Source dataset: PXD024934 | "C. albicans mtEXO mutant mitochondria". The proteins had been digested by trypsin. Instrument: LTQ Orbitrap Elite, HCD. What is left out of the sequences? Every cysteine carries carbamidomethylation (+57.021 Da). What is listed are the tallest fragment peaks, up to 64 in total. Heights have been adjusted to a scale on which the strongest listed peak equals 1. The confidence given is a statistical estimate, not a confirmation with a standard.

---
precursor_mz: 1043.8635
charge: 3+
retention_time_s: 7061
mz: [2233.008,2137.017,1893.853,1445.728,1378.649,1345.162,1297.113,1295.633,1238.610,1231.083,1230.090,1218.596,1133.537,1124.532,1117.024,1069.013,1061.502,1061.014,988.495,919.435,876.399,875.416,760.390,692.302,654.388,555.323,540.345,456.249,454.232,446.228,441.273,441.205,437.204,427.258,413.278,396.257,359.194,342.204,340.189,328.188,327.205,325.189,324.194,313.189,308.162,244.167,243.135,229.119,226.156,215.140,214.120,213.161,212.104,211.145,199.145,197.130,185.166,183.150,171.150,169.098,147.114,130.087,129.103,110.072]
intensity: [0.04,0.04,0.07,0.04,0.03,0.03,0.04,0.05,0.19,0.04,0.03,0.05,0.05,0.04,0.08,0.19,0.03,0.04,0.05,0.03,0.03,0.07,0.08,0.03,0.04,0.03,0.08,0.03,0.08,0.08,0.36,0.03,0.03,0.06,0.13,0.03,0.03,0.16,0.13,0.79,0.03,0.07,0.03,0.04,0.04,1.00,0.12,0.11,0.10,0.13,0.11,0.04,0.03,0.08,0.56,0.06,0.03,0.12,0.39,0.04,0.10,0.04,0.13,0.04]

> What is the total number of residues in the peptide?
Number of residues: 28.

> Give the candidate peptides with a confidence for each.
VVEIVNPIEPDLDNHNLTEIDTNVSDPK - 99%

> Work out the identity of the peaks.
- 244.167: y2
- 328.188: b3
- 199.145: b2
- 171.150: a2
- 441.273: b4
- 1238.610: y22^2
- 1069.013: y19^2
- 342.204: VEI internal
- 215.140: LT internal
- 340.189: PIE internal
- 129.103: y1-18
- 413.278: a4
- 183.150: PI-28 internal
- 243.135: EI internal
- 214.120: VN internal
- 229.119: VE internal
- 147.114: y1
- 226.156: y2-18
- 540.345: b5
- 454.232: NPIE internal
- 760.390: y7
- 211.145: PI internal
- 446.228: y4
- 325.189: NPI internal
- 875.416: y8
- 197.130: LT-18 internal
- 1218.596: y11
- 1133.537: y20^2
- 988.495: y9
- 1295.633: y23^2
- 654.388: b6
- 1445.728: y13
- 213.161: IV internal
- 1124.532: y20-18^2
- 130.087: y1-17
- 2137.017: y19
- 110.072: immonium H
- 185.166: IV-28 internal
- 456.249: EIVN internal
- 1230.090: y22-17^2
- 359.194: y3
- 324.194: VEI-18 internal
- 327.205: IVN internal
- 1345.162: y24^2
- 212.104: NP internal
- 692.302: PDLDNH internal
- 441.205: PDLD internal

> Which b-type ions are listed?
b2, b3, b4, b5 and b6.